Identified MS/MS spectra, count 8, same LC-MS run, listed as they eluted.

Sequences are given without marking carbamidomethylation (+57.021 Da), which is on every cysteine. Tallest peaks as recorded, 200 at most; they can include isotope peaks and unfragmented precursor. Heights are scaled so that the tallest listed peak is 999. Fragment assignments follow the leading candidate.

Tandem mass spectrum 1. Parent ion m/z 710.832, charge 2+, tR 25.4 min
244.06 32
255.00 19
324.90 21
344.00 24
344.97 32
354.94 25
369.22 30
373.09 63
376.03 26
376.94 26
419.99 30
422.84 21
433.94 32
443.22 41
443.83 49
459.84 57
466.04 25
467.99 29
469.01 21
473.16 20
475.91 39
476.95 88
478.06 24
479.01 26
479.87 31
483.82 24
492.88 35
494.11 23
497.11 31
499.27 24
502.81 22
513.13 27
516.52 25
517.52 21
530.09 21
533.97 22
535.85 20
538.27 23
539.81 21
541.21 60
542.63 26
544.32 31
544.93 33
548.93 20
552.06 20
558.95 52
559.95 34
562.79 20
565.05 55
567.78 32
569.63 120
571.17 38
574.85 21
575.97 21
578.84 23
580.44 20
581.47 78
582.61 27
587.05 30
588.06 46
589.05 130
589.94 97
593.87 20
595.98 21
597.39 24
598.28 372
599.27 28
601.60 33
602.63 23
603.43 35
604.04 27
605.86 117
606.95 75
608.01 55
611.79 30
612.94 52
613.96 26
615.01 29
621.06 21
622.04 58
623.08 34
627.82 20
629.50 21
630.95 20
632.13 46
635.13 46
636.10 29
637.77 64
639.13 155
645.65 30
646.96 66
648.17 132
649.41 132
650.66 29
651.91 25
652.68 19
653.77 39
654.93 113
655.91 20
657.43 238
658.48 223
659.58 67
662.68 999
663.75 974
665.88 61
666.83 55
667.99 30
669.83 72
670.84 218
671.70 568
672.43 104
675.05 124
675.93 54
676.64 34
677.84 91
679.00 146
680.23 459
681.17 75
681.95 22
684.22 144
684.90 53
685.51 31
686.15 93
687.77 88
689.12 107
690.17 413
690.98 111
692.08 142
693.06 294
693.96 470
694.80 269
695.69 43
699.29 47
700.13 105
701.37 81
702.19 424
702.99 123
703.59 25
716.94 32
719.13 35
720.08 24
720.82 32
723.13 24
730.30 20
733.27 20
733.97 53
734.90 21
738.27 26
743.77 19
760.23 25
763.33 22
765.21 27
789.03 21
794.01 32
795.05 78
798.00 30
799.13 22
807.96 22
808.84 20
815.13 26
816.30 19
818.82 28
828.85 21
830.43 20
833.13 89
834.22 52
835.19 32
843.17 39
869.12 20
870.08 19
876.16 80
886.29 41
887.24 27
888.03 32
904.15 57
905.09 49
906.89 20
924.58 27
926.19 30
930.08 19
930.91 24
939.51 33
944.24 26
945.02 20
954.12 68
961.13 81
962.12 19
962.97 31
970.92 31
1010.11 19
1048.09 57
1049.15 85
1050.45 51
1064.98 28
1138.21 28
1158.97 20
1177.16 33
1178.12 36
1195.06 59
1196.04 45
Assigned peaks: 639.13 y13++ | 373.09 b4 | 684.22 b8-H2O
Top hit: SGVESGANLETGGDK
Certainty: 0.90
Formula: C56H93N17O26 | Calculated monoisotopic mass: 1419.6478 Da | Matched intensity: 3% | Bond coverage: 2 of 14

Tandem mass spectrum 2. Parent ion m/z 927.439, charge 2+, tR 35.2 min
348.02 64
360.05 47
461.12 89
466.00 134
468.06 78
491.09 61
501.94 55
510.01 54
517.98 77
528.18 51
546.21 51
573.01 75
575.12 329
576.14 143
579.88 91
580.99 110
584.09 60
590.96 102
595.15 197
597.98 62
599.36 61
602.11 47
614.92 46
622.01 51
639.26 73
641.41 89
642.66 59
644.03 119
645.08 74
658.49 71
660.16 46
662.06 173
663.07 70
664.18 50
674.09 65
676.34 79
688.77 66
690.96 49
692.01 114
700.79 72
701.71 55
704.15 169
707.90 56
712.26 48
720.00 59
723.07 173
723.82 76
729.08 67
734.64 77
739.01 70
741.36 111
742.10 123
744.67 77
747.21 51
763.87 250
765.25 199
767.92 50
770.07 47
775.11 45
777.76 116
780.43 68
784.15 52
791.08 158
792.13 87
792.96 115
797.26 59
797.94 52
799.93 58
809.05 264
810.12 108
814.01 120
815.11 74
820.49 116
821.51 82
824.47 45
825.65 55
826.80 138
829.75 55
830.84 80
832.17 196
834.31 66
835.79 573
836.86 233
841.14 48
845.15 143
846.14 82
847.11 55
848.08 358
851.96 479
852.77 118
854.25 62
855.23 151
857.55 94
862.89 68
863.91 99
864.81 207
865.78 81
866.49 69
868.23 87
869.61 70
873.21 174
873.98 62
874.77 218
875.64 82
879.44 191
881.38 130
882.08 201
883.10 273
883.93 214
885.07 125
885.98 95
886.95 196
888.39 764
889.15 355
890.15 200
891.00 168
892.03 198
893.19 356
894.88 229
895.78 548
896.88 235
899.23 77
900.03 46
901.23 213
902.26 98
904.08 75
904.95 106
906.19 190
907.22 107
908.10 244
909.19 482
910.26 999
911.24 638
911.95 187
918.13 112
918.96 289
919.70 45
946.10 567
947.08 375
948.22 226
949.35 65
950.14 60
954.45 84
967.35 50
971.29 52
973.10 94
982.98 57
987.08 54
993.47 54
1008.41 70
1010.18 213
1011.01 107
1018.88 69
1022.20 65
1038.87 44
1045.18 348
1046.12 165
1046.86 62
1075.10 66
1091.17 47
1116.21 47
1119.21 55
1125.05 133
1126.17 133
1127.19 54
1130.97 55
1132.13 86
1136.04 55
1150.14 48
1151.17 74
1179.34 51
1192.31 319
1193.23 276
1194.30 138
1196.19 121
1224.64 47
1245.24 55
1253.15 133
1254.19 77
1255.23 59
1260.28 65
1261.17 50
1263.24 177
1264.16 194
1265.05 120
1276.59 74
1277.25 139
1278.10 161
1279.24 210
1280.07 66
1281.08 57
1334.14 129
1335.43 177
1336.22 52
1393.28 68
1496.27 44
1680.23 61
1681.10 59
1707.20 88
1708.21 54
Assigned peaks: 360.05 y3 | 461.12 y4 | 517.98 y5 | 575.12 y6 | 704.15 y7 | 832.17 y8 | 946.10 y9 | 1045.18 y10 | 1192.31 y11 | 1263.24 y12 | 741.36 y14++ | 590.96 b6 | 662.06 b7 | 809.05 b8 | 908.10 b9 | 1022.20 b10 | 1150.14 b11 | 1279.24 b12 | 1393.28 b14 | 501.94 b5-H2O | 573.01 b6-H2O | 644.03 b7-H2O | 791.08 b8-H2O | 918.13 prec-H2O++ | 576.14 y6 isotope | 663.07 b7 isotope | 792.13 b8-H2O isotope | 810.12 b8 isotope | 947.08 y9 isotope | 1046.12 y10 isotope | 1193.23 y11 isotope | 1280.07 b12 isotope
Top hit: TAEAM[Oxidation]AAFVNQEGGTNVK
Certainty: 0.99
Formula: C77H124N22O29S | Calculated monoisotopic mass: 1852.8625 Da | Matched intensity: 20% | Bond coverage: 11 of 17

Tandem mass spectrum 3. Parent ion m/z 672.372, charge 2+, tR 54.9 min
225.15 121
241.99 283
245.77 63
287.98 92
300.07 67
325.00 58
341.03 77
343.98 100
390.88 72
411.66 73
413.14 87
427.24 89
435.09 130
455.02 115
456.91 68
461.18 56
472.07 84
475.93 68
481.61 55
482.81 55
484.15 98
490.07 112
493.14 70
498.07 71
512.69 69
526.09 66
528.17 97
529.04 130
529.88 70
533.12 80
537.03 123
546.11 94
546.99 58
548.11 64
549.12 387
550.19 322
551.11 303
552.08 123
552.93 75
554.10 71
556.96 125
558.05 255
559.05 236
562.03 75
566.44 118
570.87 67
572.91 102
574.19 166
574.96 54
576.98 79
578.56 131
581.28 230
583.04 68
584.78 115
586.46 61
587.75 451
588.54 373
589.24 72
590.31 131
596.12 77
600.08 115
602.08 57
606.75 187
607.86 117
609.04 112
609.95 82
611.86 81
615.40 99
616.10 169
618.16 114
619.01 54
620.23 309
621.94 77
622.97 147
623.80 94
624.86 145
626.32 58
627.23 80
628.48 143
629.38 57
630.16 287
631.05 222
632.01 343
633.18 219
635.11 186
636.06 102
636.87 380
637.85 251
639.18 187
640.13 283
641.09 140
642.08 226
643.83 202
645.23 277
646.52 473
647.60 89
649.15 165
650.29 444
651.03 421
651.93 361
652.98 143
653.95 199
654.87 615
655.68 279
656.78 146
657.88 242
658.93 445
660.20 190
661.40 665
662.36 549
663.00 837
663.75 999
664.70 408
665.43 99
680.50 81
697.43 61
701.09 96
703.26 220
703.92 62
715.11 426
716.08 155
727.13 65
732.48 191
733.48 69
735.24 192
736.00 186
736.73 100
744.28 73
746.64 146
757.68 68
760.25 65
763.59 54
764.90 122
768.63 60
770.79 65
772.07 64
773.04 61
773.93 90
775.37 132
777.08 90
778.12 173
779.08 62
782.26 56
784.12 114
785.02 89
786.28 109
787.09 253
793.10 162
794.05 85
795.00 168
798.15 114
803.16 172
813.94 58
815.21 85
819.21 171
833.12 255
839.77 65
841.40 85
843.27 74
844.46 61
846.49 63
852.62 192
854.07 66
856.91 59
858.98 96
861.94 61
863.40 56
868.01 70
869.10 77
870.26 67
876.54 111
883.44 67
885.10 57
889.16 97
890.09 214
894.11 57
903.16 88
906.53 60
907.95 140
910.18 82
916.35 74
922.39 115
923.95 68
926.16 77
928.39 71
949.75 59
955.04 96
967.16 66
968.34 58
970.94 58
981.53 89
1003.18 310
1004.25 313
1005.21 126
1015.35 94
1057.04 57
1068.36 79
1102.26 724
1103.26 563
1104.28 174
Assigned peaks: 549.12 y4 | 775.37 y6 | 889.16 y7 | 1003.18 y8 | 1102.26 y9 | 241.99 b2 | 341.03 b3 | 455.02 b4 | 1068.36 b9 | 663.00 prec-H2O++ | 1103.26 y9 isotope
Top hit: IQVNNLICIEK
Certainty: 0.99
Formula: C58H102N16O18S | Calculated monoisotopic mass: 1342.7279 Da | Matched intensity: 12% | Bond coverage: 6 of 10

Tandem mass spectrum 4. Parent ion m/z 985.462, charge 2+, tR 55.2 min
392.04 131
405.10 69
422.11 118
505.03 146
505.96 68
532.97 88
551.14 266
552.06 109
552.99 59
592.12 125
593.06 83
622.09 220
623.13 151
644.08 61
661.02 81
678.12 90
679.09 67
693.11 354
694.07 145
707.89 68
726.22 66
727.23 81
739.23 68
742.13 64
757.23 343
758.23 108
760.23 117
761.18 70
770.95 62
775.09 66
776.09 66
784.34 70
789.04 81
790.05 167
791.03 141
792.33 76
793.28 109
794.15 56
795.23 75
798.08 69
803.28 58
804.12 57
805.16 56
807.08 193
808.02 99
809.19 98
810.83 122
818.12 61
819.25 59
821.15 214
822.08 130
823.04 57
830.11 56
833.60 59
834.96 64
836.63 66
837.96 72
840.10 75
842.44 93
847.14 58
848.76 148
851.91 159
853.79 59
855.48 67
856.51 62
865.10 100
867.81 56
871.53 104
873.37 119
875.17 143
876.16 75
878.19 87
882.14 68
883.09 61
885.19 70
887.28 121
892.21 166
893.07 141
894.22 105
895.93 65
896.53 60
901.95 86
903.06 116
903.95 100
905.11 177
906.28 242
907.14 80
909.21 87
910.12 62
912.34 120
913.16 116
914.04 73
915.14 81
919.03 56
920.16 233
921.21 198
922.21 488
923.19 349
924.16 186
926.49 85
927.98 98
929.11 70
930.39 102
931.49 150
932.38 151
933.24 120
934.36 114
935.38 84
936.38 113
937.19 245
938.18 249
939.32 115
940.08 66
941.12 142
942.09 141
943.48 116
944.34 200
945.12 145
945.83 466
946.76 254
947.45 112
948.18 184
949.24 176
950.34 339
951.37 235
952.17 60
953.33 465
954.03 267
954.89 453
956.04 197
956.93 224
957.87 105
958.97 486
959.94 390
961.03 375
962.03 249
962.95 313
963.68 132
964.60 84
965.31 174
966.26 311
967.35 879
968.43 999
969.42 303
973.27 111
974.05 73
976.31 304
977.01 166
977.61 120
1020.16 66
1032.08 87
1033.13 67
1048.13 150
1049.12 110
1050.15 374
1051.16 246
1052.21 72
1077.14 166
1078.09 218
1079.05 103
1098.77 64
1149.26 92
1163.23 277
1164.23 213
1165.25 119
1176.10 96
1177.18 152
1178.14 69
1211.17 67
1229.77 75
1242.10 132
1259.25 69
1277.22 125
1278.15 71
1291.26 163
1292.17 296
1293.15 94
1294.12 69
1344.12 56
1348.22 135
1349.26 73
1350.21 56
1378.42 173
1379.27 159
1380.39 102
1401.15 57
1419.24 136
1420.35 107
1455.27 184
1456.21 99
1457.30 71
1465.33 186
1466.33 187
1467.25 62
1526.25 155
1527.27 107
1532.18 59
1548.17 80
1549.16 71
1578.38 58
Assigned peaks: 422.11 y3 | 551.14 y4 | 622.09 y5 | 693.11 y6 | 821.15 y7 | 922.21 y8 | 1050.15 y9 | 1163.23 y10 | 1291.26 y11 | 1378.42 y12 | 1465.33 y13 | 392.04 b3 | 505.03 b4 | 592.12 b5 | 807.08 b7 | 920.16 b8 | 1048.13 b9 | 1149.26 b10 | 1277.22 b11 | 405.10 y3-NH3 | 803.28 y7-H2O | 661.02 b6-H2O | 789.04 b7-H2O | 976.31 prec-H2O++ | 552.06 y4 isotope | 694.07 y6 isotope | 808.02 b7 isotope | 822.08 y7 isotope | 923.19 y8 isotope | 1049.12 b9 isotope | 1051.16 y9 isotope | 1164.23 y10 isotope | 1278.15 b11 isotope | 1379.27 y12 isotope | 1466.33 y13 isotope
Top hit: M[Oxidation]EDLSSQLQTQAAEQFK
Certainty: 0.99
Formula: C82H132N22O32S | Calculated monoisotopic mass: 1968.9099 Da | Matched intensity: 22% | Bond coverage: 12 of 16

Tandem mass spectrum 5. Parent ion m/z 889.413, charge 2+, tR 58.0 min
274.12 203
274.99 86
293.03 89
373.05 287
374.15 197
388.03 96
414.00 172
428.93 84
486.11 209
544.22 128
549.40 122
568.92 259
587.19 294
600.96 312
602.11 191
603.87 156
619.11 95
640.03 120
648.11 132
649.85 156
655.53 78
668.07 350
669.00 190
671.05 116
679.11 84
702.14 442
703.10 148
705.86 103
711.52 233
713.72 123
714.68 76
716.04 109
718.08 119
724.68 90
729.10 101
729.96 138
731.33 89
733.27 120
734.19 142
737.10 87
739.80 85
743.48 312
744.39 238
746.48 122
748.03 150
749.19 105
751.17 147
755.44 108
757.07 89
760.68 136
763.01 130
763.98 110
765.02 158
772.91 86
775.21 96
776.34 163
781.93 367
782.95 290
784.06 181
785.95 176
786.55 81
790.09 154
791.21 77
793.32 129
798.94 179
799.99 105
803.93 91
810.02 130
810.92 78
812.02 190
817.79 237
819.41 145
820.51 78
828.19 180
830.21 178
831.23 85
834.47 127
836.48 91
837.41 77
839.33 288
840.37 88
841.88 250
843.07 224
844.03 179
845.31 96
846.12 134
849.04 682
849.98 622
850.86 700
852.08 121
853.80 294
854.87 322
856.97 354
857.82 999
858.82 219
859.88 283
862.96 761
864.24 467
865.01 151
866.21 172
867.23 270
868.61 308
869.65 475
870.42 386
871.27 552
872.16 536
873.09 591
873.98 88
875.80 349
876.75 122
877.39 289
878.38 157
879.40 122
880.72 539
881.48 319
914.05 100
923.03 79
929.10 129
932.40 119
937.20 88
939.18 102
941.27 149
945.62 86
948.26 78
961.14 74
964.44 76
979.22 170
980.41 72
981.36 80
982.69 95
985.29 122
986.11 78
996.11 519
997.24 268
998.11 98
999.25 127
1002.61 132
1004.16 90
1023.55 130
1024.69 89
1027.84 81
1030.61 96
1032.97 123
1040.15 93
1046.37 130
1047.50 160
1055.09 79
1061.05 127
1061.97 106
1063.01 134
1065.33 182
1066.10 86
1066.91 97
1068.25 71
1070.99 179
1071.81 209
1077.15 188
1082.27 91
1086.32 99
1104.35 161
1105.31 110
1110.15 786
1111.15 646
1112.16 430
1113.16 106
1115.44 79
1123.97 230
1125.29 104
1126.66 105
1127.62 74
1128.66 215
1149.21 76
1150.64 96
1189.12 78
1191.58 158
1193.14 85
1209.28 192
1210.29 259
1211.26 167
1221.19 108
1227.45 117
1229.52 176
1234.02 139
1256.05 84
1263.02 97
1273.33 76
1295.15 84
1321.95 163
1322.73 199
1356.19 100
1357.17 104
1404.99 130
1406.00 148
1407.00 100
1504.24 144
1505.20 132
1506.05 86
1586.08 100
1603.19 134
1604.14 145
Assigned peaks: 373.05 y3 | 486.11 y4 | 587.19 y5 | 702.14 y6 | 849.04 y7 | 996.11 y8 | 1110.15 y9 | 1209.28 y10 | 1356.19 y11 | 743.48 y12++ | 568.92 b4 | 668.07 b5 | 781.93 b6 | 929.10 b7 | 1504.24 b12 | 649.85 b5-H2O | 765.02 b6-NH3 | 640.03 a5 | 669.00 b5 isotope | 703.10 y6 isotope | 997.24 y8 isotope | 1111.15 y9 isotope | 1357.17 y11 isotope | 1505.20 b12 isotope
Top hit: YEEM[Oxidation]VNFM[Oxidation]DTLVVR
Certainty: 0.99
Formula: C77H120N18O26S2 | Calculated monoisotopic mass: 1776.8063 Da | Matched intensity: 19% | Bond coverage: 11 of 13

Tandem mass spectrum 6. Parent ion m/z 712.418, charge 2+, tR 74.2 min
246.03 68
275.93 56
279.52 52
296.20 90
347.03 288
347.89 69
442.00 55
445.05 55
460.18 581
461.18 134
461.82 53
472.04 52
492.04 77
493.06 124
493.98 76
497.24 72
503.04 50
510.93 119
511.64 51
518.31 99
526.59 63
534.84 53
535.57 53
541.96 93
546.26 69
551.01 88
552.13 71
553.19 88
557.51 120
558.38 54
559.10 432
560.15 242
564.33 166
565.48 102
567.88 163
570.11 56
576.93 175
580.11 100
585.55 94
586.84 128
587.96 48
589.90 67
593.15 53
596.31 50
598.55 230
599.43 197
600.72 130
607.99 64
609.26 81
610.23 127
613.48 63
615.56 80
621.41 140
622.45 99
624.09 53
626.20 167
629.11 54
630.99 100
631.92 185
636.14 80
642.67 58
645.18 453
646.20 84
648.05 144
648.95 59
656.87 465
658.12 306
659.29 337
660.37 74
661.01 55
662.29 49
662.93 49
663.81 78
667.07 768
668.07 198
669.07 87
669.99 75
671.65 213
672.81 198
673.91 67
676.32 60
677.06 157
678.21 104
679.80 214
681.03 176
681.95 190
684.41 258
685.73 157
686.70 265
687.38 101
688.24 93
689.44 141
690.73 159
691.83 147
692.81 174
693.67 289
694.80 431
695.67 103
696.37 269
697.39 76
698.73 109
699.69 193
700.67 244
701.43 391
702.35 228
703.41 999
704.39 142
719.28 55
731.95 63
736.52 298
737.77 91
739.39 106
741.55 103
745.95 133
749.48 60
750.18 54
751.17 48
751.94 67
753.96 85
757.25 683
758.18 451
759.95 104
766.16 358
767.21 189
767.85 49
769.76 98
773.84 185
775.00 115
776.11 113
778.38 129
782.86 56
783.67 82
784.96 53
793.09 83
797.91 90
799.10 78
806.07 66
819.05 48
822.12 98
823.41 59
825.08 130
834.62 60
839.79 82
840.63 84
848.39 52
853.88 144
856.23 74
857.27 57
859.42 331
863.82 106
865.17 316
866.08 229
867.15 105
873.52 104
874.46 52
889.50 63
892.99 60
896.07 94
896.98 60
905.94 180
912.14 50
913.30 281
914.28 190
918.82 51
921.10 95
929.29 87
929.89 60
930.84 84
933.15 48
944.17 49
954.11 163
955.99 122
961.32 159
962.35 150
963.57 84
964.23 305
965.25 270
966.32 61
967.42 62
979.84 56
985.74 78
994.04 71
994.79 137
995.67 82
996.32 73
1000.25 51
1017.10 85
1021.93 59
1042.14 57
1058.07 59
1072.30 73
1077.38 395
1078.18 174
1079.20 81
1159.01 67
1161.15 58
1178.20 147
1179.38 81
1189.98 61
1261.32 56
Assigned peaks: 246.03 y2 | 347.03 y3 | 460.18 y4 | 559.10 y5 | 757.25 y7 | 913.30 y9 | 656.87 y13++ | 510.93 b5 | 667.07 b7 | 766.16 b8 | 865.17 b9 | 964.23 b10 | 1077.38 b11 | 442.00 y4-H2O | 493.06 b5-H2O | 551.01 b6-NH3 | 703.41 prec-H2O++ | 461.18 y4 isotope | 668.07 b7 isotope | 767.21 b8 isotope | 914.28 y9 isotope
Top hit: [Gln->pyro-Glu]-QLASQGVVVVLTAR
Certainty: 0.99
Formula: C63H110N18O19 | Calculated monoisotopic mass: 1422.8195 Da | Matched intensity: 26% | Bond coverage: 8 of 13

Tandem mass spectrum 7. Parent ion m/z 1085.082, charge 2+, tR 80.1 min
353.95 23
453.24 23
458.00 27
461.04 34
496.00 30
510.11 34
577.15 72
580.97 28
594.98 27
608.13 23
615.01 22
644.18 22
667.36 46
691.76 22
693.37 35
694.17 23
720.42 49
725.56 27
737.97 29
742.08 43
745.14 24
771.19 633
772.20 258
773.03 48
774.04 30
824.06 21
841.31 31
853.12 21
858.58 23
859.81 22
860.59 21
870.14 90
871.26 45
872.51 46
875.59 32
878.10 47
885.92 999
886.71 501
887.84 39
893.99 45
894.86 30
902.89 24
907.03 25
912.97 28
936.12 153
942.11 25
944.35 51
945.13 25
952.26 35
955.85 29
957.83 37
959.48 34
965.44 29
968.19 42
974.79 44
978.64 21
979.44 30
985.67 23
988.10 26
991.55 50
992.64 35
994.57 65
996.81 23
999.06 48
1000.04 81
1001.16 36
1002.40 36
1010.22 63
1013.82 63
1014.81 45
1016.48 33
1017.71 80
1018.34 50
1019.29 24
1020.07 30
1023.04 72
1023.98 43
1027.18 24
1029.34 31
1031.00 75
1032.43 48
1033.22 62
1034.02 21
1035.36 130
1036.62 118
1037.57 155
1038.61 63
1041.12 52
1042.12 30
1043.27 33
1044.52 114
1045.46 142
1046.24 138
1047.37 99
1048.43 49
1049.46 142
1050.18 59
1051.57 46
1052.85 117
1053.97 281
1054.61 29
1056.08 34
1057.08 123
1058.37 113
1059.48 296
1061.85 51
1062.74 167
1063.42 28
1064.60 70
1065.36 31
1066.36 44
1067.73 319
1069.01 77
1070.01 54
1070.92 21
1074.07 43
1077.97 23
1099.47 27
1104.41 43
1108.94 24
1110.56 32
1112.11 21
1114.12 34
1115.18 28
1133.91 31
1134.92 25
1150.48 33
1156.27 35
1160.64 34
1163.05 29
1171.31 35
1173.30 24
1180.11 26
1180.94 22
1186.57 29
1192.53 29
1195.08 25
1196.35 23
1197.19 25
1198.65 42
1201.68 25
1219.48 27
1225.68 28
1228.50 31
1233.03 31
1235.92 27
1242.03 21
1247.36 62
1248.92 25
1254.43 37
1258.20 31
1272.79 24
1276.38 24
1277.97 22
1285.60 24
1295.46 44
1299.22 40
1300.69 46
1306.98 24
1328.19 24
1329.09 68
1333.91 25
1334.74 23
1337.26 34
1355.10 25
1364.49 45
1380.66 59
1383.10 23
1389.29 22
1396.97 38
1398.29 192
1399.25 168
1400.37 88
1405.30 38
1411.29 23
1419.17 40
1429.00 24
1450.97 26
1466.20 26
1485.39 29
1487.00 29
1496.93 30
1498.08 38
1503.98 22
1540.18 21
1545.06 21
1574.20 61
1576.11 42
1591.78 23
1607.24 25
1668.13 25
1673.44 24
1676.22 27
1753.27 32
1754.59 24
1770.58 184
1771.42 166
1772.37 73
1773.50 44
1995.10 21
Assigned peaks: 458.00 y4 | 771.19 y7 | 870.14 y8 | 1770.58 y16 | 885.92 y16++ | 496.00 b5 | 594.98 b6 | 1057.08 b10 | 1398.29 b13 | 772.20 y7 isotope | 871.26 y8 isotope | 1399.25 b13 isotope | 1771.42 y16 isotope
Top hit: DALVPVANNYLEVPTDLVAR
Certainty: 0.90
Formula: C97H157N25O31 | Calculated monoisotopic mass: 2168.1477 Da | Matched intensity: 25% | Bond coverage: 7 of 19

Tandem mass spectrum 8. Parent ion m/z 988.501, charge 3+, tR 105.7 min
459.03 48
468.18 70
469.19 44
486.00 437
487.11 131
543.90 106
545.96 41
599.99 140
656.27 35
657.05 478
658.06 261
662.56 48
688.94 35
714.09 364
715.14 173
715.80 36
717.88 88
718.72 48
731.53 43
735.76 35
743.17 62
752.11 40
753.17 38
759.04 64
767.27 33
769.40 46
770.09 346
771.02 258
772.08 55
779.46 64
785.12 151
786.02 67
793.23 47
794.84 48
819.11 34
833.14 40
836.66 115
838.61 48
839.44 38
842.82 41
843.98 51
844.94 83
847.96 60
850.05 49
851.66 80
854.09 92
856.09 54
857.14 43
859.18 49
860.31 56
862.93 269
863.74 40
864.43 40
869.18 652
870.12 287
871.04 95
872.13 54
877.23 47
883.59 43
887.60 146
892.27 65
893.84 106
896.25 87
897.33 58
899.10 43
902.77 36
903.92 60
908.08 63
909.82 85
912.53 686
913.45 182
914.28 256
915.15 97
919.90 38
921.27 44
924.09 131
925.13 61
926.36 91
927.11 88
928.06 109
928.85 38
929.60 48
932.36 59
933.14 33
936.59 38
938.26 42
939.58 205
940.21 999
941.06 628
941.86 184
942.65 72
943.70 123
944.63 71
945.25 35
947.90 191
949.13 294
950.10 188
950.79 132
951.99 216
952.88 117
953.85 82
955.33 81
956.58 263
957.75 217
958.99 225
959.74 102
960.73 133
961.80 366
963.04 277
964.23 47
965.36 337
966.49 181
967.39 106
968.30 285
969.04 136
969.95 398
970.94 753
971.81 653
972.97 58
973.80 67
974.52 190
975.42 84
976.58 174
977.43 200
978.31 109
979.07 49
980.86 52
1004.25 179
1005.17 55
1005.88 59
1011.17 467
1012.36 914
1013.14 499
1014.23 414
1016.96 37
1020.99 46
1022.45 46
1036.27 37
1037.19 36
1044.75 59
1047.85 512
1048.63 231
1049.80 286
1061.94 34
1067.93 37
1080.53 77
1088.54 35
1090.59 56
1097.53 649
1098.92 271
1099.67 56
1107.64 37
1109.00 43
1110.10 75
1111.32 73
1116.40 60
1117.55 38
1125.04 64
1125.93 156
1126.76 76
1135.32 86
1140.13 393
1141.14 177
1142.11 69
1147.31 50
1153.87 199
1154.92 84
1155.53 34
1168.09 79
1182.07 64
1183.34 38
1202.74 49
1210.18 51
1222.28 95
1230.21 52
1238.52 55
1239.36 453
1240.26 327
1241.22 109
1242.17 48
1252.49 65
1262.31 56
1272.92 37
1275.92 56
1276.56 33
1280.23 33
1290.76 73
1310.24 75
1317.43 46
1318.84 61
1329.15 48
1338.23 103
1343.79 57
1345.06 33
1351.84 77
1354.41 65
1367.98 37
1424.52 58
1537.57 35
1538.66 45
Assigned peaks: 486.00 y6 | 599.99 y7 | 714.09 y9 | 785.12 y10 | 914.28 y11 | 862.93 y19++ | 912.53 y20++ | 1012.36 y22++ | 1047.85 y23++ | 1097.53 y24++ | 543.90 b5 | 770.09 b7 | 869.18 b8 | 940.21 b9 | 1011.17 b10 | 836.66 b17-H2O++ | 657.05 y8 or b6 | 1153.87 y25++ or b23++ | 1239.36 b12 or b25++ | 487.11 y6 isotope | 715.14 y9 isotope | 786.02 y10 isotope | 870.12 b8 isotope | 915.15 y11 isotope | 941.06 b9 isotope
Top hit: [Acetyl]-AATEELIVAAEVPVALAEETEAGGNPGAGGK
Certainty: 0.90
Formula: C127H207N33O48 | Calculated monoisotopic mass: 2962.4771 Da | Matched intensity: 35% | Bond coverage: 12 of 30

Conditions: Peptides were generated by digestion with trypsin. Spectra were acquired by CID fragmentation. Expect fragment mass errors of up to 0.5 m/z.